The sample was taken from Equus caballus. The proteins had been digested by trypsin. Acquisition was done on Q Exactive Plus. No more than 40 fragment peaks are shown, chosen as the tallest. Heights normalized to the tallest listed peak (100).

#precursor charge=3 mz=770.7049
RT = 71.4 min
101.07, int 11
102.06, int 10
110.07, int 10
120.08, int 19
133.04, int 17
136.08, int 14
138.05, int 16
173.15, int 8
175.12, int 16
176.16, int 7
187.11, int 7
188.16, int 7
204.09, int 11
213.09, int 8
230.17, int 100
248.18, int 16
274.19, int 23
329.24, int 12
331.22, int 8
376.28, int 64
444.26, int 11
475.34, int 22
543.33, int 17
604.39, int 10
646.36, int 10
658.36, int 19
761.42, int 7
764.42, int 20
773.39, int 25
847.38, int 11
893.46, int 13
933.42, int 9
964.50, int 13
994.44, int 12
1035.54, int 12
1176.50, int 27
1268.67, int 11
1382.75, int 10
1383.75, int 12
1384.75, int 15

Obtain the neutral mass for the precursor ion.
Take the m/z, subtract 1.00728, multiply what remains by 3, and you get 2309.093 Da.

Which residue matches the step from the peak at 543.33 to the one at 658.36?
The separation is 115.03, consistent with aspartate (D) at residue mass 115.03.

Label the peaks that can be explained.
376.28 [y1]; 475.34 [y2]; 604.39 [y3]; 764.42 [y4]; 893.46 [y5]; 964.50 [y6]; 1035.54 [y7]; 329.24 [b1]; 543.33 [b3]; 658.36 [b4]; 773.39 [b5]; 933.42 [b6]; 1176.50 [b8]; 101.07 [imm(Q)]; 102.06 [imm(E)]; 133.04 [imm(C(cam))]; 230.17 [intact tag]

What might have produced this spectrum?
1. [TMT6plex]-VDVDDC[Carbamidomethyl]QDVAAEC[Carbamidomethyl]EVK[TMT6plex]	firm

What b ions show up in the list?
b1, b3, b4, b5, b6 and b8.

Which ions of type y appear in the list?
y1, y2, y3, y4, y5, y6 and y7.